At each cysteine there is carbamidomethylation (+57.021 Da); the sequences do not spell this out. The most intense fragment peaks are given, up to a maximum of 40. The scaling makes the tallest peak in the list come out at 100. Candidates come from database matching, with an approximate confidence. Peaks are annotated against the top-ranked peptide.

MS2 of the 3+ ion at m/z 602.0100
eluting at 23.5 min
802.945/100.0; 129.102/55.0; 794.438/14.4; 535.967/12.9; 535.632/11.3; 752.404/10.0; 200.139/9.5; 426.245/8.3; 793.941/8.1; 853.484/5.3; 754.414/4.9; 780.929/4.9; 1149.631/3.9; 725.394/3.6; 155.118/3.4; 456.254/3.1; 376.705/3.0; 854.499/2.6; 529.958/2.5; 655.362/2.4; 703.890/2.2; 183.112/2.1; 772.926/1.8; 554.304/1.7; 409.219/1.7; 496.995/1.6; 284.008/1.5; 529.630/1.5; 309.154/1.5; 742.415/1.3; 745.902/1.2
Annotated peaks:
426.25 → y4
554.30 → y5
752.40 → y7
376.71 → y7^2+
1149.63 → y11
703.89 → y13^2+
754.41 → y14^2+
802.95 → y15^2+
535.63 → y15^3+
200.14 → b2
853.48 → b8
409.22 → y4-17
745.90 → y14-17^2+
793.94 → y15-18^2+
794.44 → y15-17^2+
183.11 → b2-17
456.25 → int PTTR
535.97 → y15^3+ 13C
Suggested sequence: AKPTTRPTAKPTQPGPR, 0.99
Modified residues: none
Formula: C78H134N26O23
Theoretical neutral mass: 1803.0115 Da
Error: -1.9 ppm
Intensity explained: 71%
Bond coverage: 8 of 16
From protein: Fibroblast growth factor-binding protein 2 (FGFBP2, Q9BYJ0)
Position in protein: 175-191
Organism: Homo sapiens
Observed mass: 1803.008 Da

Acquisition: Species: Homo sapiens. Enzyme: trypsin. Fragmentation: HCD.